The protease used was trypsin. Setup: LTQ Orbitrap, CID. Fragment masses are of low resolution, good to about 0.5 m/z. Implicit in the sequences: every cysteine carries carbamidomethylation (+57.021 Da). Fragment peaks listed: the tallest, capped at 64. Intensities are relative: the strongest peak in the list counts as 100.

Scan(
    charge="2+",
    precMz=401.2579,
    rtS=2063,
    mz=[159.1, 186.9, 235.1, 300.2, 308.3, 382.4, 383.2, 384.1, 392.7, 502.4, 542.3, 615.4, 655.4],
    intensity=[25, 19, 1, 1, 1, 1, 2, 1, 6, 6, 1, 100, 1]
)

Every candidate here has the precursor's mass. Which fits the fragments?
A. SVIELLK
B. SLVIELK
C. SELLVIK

It is A, SVIELLK. Number of matched b and y ions: 7 for A, 4 for B and 2 for C.

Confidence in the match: 95%
Assignments:
615.4	y5
159.1	a2
186.9	b2
502.4	y4
542.3	b5
300.2	b3
655.4	b6